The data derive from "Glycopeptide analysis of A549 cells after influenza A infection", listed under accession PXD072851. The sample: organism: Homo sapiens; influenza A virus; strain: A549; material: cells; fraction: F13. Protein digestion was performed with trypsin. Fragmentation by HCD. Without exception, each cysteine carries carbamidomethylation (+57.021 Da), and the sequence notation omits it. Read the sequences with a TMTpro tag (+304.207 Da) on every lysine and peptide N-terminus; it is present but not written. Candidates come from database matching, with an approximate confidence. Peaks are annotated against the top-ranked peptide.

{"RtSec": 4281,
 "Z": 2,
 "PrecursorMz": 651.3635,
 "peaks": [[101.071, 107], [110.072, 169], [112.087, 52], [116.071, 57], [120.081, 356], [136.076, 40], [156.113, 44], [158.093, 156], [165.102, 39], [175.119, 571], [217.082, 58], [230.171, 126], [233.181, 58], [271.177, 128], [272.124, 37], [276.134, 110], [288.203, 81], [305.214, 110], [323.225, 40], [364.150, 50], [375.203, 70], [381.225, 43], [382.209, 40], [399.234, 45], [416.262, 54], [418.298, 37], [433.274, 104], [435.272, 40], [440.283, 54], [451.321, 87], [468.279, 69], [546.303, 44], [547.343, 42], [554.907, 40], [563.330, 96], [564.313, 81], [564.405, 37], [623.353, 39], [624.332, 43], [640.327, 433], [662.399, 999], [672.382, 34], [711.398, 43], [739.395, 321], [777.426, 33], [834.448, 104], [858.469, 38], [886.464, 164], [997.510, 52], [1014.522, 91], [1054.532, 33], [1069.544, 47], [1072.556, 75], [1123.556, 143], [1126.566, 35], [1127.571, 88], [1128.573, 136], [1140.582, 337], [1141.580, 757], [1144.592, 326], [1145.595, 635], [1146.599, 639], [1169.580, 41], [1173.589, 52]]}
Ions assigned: {"175.12": "y1", "288.20": "y2", "416.26": "y3", "563.33": "y4", "662.40": "y5", "777.43": "y6", "834.45": "y7", "468.28": "b1", "640.33": "b3", "739.40": "b4", "886.46": "b5", "1014.52": "b6", "158.09": "y1-NH3", "271.18": "y2-NH3", "399.23": "y3-NH3", "546.30": "y4-NH3", "440.28": "a1", "711.40": "a4", "858.47": "a5", "272.12": "internal-GDV", "276.13": "internal-FQ", "375.20": "internal-VFQ", "101.07": "Imm-Q", "112.09": "Imm-R-NH3", "120.08": "Imm-F", "136.08": "Imm-Y", "305.21": "tag ion"}
Peptide candidates: {"YGDVFQIR": "confident, 99%"}
Modified residues: only the fixed ones
Molecular formula: C54[13C]7H93N13[15N]2O16
Calculated mass: 1300.7100 Da
Precursor error: +1.9 ppm
Matched intensity: 48%
Backbone bonds with an ion: 7 of 7
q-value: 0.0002
Source protein: Cytochrome P450 1B1 (CYP1B1, Q16678)
Precursor neutral mass: 1300.712 Da
Stretches of unproven order: none